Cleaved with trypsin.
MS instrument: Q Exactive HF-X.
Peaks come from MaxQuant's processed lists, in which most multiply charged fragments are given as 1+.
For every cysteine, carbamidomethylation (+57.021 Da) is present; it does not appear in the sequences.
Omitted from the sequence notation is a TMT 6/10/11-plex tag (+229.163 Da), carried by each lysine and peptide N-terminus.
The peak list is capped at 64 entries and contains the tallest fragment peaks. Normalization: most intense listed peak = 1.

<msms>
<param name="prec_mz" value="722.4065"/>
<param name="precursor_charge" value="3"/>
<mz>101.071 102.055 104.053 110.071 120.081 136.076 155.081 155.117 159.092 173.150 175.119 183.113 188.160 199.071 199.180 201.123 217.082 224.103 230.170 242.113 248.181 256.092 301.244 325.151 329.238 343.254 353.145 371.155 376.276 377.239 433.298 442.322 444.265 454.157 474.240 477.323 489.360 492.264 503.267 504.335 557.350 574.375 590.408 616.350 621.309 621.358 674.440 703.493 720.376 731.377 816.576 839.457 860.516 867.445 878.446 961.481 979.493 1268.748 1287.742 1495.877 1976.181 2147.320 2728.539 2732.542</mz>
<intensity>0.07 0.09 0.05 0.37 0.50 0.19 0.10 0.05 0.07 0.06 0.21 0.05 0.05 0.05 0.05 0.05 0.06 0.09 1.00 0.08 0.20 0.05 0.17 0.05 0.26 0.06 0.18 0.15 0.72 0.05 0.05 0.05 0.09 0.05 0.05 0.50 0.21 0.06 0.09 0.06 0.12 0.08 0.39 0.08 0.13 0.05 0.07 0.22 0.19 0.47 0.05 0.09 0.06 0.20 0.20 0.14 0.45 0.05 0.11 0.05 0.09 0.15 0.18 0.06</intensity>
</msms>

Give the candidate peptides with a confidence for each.
DGTIDFTPGSELLITK
Assignment confidence: confident

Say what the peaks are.
E immonium at 102.055, F immonium at 120.081, PGS-H2O internal at 224.103, whole tag at 230.170, PGS internal at 242.113, PGSE internal at 371.155, y1 at 376.276, y2 at 477.323, b3 at 503.267, y3 at 590.408, b4 at 616.350, y4 at 703.493, b5 at 731.377, y5 at 816.576, b6 at 878.446, b7-H2O at 961.481, b7 at 979.493